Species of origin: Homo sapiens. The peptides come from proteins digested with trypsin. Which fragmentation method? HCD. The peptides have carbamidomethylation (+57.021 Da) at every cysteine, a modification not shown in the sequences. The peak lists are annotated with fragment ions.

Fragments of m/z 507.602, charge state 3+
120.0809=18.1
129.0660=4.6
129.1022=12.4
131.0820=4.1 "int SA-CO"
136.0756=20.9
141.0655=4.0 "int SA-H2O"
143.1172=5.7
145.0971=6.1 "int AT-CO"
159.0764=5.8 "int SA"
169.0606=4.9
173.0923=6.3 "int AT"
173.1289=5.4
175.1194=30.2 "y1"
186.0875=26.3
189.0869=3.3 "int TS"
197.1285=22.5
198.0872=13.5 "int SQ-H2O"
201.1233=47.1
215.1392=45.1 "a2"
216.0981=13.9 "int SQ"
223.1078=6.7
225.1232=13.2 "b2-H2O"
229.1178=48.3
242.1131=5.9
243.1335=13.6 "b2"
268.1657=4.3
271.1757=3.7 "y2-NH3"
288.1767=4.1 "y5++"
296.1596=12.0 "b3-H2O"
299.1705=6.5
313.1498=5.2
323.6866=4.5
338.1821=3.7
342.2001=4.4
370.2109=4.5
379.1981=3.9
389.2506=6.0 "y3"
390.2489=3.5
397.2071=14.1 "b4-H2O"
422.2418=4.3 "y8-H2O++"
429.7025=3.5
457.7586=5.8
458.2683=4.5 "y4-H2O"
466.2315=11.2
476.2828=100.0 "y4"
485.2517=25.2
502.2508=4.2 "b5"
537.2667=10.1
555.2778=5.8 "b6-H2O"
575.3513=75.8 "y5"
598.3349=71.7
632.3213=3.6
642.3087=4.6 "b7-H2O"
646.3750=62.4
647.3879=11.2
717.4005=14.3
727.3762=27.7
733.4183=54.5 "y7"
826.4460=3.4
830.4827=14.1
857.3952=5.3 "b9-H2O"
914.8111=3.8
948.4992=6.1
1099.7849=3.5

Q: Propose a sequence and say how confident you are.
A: {"ELATSASQSAVSTLR": "99%"}

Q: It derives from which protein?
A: Laminin subunit alpha-1 (LAMA1, P25391), residues 2013 to 2027.